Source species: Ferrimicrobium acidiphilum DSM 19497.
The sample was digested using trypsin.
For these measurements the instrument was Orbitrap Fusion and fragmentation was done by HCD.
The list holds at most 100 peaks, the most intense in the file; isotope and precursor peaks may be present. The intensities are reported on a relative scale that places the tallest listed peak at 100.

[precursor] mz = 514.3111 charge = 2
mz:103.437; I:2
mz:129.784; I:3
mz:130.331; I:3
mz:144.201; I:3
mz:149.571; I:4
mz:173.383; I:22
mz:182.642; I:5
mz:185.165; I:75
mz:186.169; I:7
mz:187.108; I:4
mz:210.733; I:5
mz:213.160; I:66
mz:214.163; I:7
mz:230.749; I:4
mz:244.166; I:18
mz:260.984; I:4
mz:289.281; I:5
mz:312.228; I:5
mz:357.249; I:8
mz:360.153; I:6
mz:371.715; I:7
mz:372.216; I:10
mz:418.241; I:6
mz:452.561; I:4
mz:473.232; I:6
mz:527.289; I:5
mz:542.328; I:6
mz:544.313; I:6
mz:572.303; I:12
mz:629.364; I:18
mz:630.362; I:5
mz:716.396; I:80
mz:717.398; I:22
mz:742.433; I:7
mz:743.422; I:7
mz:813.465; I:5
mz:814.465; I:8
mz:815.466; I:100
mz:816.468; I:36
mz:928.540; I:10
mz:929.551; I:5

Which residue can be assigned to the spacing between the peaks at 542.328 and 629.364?
The separation is 87.036, consistent with serine (S) at residue mass 87.032.

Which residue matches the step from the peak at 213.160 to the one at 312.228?
Here the gap is 99.068, a match for valine (V) with its residue mass of 99.068.

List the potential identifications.
VLVSSGQLPK
P(correct): 0.99

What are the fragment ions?
a2 (185.165), a2 M+1 (186.169), int. VS (187.108), b2 (213.160), b2 M+1 (214.163), y2 (244.166), b3 (312.228), y3 (357.249), int. SSGQ (360.153), y5 (542.328), y6 (629.364), y6 M+1 (630.362), y7 (716.396), y7 M+1 (717.398), y8 (815.466), y8 M+1 (816.468), y9 (928.540), y9 M+1 (929.551)